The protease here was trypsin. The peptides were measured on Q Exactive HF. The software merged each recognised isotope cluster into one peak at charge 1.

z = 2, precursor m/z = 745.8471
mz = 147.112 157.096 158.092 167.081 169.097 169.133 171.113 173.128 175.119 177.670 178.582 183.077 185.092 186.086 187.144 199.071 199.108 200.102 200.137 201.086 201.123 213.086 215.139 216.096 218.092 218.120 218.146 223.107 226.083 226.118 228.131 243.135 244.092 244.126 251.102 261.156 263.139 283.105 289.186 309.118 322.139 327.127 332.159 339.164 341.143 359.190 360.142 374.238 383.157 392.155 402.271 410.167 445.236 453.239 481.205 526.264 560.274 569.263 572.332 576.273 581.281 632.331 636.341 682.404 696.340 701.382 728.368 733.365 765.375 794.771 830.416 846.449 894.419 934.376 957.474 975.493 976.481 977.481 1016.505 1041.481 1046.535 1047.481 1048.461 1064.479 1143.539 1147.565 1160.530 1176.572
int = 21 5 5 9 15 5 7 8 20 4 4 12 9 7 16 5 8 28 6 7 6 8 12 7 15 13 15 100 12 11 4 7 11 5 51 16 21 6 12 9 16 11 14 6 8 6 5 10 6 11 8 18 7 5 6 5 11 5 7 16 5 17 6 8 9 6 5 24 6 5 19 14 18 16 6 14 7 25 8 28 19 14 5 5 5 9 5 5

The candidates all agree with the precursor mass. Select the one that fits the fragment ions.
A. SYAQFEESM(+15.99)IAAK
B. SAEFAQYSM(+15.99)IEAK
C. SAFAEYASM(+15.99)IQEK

A fits best. Ion matches (b and y): 10 for A, 2 for B and 1 for C.

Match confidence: near certain, 99%
Annotation: [(147.112, "y1"), (218.146, "y2"), (289.186, "y3"), (402.271, "y4"), (636.341, "y6"), (765.375, "y7"), (894.419, "y8"), (1041.481, "y9"), (251.102, "b2"), (322.139, "b3"), (200.137, "y2-H2O"), (201.123, "y2-NH3"), (701.382, "y7-CH4SO"), (830.416, "y8-CH4SO"), (576.273, "y10-H2O^2"), (223.107, "a2")]